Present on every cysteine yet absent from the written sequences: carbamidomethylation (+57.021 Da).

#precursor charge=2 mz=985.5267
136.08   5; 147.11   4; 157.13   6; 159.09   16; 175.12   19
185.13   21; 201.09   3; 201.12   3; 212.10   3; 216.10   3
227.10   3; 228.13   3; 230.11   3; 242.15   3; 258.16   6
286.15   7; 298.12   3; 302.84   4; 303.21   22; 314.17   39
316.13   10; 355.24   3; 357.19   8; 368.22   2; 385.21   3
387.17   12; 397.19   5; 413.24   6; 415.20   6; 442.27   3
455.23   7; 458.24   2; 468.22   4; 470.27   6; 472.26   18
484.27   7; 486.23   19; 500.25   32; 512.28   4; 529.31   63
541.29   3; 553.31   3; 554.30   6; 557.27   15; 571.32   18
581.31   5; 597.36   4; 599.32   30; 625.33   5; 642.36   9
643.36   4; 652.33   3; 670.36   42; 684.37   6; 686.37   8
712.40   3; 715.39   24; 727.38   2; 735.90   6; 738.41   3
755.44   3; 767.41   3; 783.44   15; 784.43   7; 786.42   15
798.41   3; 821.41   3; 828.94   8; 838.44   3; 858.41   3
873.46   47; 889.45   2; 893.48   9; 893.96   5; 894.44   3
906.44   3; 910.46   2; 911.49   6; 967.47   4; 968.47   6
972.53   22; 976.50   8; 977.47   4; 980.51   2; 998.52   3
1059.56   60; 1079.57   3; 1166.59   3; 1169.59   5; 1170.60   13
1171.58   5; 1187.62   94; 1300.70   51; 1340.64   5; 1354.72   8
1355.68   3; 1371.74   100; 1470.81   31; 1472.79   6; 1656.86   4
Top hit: LAEWVAIQSVSAWPEKR (firm)
Modified residues: none; Monoisotopic mass: 1969.0421 Da; Intensity explained: 80%; Bonds covered: 14 of 16; Protein match: Cytosolic non-specific dipeptidase (Cndp2, Q9D1A2); Species: Mus musculus; Measured neutral mass: 1969.039 Da; Order taken from the database: L1-A2, P14-E15
Ion assignments: 157.13 is a2, 159.09 is imm(W), 175.12 is y1, 185.13 is b2, 201.09 is int. AE, 216.10 is int. QS, 227.10 is int. PE, 242.15 is int. IQ, 258.16 is int. WV-CO, 286.15 is int. WV, 298.12 is int. EW-H2O, 303.21 is y2, 314.17 is b3, 316.13 is int. EW, 357.19 is int. WVA, 387.17 is int. AEW, 397.19 is int. EWV-H2O, 415.20 is int. EWV, 470.27 is int. WVAI, 472.26 is a4, 486.23 is int. AEWV, 500.25 is b4, 512.28 is y4-NH3, 529.31 is y4, 571.32 is a5, 581.31 is b5-H2O, 599.32 is b5, 642.36 is a6, 670.36 is b6, 686.37 is y12++, 715.39 is y5, 735.90 is y13++, 755.44 is a7, 783.44 is b7, 786.42 is y6, 828.94 is y14++, 873.46 is y7, 972.53 is y8, 980.51 is b9-H2O, 998.52 is b9, 1059.56 is y9, 1187.62 is y10, 1300.70 is y11, 1354.72 is y12-NH3, 1371.74 is y12, 1470.81 is y13

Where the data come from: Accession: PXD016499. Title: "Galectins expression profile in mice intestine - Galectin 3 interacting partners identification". The sample was prepared from Mus musculus. Sample details: strain: C57BL/6; material: jejunum enterocytes. Proteins were subjected to digestion with trypsin. Acquired with HCD fragmentation.